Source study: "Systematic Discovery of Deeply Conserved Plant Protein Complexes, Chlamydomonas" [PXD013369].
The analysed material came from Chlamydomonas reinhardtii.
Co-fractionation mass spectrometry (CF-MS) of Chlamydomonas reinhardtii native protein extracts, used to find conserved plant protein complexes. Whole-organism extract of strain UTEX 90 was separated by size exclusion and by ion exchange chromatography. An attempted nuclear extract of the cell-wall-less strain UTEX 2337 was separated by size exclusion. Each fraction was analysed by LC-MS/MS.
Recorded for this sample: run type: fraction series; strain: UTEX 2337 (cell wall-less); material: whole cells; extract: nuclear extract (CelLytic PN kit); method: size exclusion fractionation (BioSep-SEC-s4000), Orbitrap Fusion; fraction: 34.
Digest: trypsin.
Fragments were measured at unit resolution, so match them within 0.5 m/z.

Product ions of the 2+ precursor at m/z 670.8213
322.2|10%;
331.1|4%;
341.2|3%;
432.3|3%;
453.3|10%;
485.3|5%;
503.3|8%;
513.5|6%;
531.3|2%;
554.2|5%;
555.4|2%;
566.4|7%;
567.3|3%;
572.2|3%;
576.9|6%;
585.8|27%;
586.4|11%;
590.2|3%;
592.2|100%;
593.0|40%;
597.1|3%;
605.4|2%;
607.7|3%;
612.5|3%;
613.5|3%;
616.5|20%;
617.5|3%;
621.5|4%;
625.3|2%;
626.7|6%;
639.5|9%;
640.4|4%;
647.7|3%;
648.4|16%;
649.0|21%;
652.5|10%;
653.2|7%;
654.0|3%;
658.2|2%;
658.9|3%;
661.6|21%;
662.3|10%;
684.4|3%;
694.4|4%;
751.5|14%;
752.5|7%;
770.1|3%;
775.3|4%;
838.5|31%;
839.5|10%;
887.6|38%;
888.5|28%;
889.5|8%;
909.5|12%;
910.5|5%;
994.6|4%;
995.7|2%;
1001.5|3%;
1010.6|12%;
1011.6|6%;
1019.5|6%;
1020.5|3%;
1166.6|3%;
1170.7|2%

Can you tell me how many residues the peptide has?
Length: 12 residues.

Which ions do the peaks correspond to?
322.2 (y2), 331.1 (b3), 432.3 (b4), 453.3 (y3), 485.3 (b5-H2O), 503.3 (b5), 566.4 (y4), 567.3 (y4 iso1), 572.2 (b6-H2O), 585.8 (y10++), 590.2 (b6), 621.5 (y11++), 694.4 (y5), 751.5 (y6), 752.5 (y6 iso1), 775.3 (b8), 838.5 (y7), 839.5 (y7 iso1), 888.5 (b9), 889.5 (b9 iso1), 909.5 (y8), 910.5 (y8 iso1), 1001.5 (b10-H2O), 1010.6 (y9), 1011.6 (y9 iso1), 1019.5 (b10), 1020.5 (b10 iso1), 1166.6 (b11), 1170.7 (y10)

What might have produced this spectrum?
VAC[Carbamidomethyl]TASGQLMFR 0.99

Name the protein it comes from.
Pherophorin domain-containing protein (CHLRE_03g204129v5, A0A2K3DZP4), residues 137 to 148.

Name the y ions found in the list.
y2, y3, y4, y5, y6, y7, y8, y9, y10 and y11.